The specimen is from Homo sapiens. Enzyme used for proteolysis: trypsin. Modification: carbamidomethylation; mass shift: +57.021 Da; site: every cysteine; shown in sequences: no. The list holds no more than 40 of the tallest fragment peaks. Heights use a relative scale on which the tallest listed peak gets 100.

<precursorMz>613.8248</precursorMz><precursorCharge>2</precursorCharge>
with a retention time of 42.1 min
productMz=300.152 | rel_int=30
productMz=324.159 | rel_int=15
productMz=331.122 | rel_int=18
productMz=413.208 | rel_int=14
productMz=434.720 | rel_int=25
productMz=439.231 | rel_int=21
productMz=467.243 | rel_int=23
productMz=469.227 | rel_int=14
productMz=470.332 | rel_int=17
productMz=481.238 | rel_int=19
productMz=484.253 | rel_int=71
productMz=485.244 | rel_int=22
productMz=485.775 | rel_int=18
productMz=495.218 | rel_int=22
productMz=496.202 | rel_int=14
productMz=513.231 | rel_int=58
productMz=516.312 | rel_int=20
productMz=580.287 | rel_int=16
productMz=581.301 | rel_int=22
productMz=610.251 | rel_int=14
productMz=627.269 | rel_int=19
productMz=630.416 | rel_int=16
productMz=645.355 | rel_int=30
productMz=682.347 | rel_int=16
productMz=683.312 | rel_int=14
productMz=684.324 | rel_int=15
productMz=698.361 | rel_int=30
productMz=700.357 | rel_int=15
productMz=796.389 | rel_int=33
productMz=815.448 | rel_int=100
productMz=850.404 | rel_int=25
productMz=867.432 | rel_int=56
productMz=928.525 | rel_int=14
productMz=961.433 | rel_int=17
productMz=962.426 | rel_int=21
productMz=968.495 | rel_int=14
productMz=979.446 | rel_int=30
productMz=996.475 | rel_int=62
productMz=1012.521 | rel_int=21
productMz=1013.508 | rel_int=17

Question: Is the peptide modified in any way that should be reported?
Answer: Nope.

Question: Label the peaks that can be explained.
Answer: 484.25 = b5 | 581.30 = b6 +P | 682.35 = b7 +T | 796.39 = b8 +N | 867.43 = b9 +A | 996.48 = b10 +E | 850.40 = b9-NH3 | 979.45 = b10-NH3 | 513.23 = internal-PTNAE

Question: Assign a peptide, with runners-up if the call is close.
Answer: ALGQNPTNAEVL (secure)

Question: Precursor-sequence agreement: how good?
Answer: Calculated m/z: 613.8224; error: +3.9 ppm.

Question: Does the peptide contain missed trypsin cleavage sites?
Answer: No missed sites.

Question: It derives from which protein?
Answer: Myosin light chain 4 (MYL4, P12829), residues 84 to 95 (shared; other genes: 2).